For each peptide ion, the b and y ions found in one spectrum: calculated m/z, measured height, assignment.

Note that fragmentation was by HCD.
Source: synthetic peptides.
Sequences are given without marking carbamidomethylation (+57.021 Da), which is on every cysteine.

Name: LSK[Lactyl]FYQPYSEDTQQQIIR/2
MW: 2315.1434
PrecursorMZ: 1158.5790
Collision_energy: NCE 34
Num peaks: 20
175.119 117 y1
201.123 16 b2
288.203 42 y2
401.239 169 b3
401.287 38 y3
529.346 32 y4
548.308 69 b4
657.404 22 y5
711.371 22 b5
739.368 20 y12 2+
785.463 32 y6
886.510 206 y7
1001.537 77 y8
1130.580 74 y9
1217.612 125 y10
1380.675 77 y11
1477.728 999 y12
1605.787 61 y13
1768.850 88 y14
1915.918 31 y15

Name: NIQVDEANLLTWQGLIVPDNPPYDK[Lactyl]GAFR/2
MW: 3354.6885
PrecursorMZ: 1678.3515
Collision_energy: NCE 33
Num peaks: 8
175.119 205 y1
228.134 136 b2
650.362 340 y5
884.411 143 b8
1122.558 433 y9
1236.601 481 y10
1448.680 999 y12
1547.749 283 y13

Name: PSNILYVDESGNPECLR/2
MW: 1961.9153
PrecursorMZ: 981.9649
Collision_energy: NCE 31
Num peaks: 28
175.119 286 y1
185.092 95 b2
288.203 55 y2
299.135 999 b3
412.219 749 b4
448.234 114 y3
525.303 196 b5
577.276 40 y4
638.285 4 y11 2+
674.329 262 y5
688.366 151 b6
776.359 16 y13 2+
787.435 71 b7
788.372 91 y6
845.393 248 y7
902.462 25 b8
932.425 202 y8
933.439 59 y16 2+
1031.504 26 b9
1061.468 249 y9
1175.558 15 b11
1176.495 372 y10
1275.563 477 y11
1289.601 77 b12
1438.627 572 y12
1515.696 11 b14
1551.711 214 y13
1664.795 6 y14